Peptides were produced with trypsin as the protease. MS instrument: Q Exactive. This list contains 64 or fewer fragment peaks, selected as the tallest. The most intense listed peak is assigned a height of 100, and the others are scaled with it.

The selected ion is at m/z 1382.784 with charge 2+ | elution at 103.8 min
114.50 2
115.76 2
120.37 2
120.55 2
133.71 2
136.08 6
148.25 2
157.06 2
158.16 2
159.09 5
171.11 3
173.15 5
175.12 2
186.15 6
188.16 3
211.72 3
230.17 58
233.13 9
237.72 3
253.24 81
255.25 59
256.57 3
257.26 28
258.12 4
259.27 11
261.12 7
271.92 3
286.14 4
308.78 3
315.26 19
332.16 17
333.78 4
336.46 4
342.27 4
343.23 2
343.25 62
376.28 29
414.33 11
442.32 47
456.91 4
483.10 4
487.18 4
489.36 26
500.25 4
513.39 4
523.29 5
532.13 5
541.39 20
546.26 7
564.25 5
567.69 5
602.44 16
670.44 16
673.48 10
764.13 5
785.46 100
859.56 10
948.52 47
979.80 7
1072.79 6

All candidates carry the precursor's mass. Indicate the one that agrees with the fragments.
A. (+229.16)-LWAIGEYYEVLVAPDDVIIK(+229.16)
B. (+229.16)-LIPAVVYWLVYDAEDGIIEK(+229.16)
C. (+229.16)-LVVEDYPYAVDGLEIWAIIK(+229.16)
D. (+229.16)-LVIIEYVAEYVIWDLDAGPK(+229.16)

The answer is (+229.16)-LVVEDYPYAVDGLEIWAIIK(+229.16), option C.

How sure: very high
Annotation: imm Y at 136.08, imm W at 159.09, int(AV) at 171.11, cleaved tag at 230.17, int(YP-CO) at 233.13, int(WA) at 258.12, int(YP) at 261.12, int(AVD) at 286.14, a1+ at 315.26, int(PYA) at 332.16, b1+ at 343.25, y1+ at 376.28, a2+ at 414.33, b2+ at 442.32, y2+ at 489.36, int(EIWA) at 500.25, a3+ at 513.39, b3+ at 541.39, int(PYAVD) at 546.26, y3+ at 602.44, b4+ at 670.44, y4+ at 673.48, b5+ at 785.46, y5+ at 859.56, b6+ at 948.52